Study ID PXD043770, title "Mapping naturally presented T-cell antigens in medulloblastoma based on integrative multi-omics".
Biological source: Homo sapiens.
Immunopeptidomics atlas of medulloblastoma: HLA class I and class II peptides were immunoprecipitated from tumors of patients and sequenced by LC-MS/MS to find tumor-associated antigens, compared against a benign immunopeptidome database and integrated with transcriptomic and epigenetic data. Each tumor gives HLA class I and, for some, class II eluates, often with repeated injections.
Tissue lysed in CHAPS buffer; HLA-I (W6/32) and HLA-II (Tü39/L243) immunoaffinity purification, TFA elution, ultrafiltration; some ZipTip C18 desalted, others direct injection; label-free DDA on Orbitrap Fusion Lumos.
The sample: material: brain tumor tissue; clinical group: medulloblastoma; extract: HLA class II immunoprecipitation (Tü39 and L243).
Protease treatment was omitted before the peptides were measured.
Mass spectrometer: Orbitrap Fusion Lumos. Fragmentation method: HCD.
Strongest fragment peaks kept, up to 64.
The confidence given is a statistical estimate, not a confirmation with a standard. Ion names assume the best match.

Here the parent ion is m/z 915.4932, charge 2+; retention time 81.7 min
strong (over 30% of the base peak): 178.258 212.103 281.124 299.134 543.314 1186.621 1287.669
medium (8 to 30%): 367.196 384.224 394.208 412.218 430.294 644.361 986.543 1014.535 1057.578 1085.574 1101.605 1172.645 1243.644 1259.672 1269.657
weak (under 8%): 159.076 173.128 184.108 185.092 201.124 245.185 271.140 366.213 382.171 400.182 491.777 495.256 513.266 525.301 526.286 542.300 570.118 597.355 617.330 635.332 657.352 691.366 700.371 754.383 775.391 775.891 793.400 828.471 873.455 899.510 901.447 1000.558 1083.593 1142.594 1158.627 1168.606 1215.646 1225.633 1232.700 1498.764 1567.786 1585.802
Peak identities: 245.19 y2 +LL; 543.31 y5 +PNS; 644.36 y6 +T; 1232.70 y11; 754.38 b7; 901.45 b8 +F; 1014.54 b9 +L; 1085.57 b10 +A; 1186.62 b11 +T; 1287.67 b12 +T; 1498.76 b14 +PN; 1585.80 b15 +S; 793.40 b15^2; 525.30 y5-H2O; 526.29 y5-NH3; 1168.61 b11-H2O; 1269.66 b12-H2O; 635.33 b12-H2O^2; 1567.79 b15-H2O; 159.08 a2; 873.46 a8; 986.54 a9; 1057.58 a10; 1158.63 a11; 1259.67 a12; 173.13 SL-CO internal; 184.11 PN-CO internal; 185.09 PS internal; 201.12 SL internal; 212.10 PN internal; 281.12 PSN-H2O internal; 299.13 PSN internal; 400.18 TPNS internal; 412.22 PSNL internal
Best hit: DAPSNLRFLATTPNSLL (confident, 99%)
Chemical formula: C81H132N22O26
Matched intensity: 69%
Bond coverage: 9 of 16
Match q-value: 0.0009
Organism: Homo sapiens
Precursor neutral mass: 1828.972 Da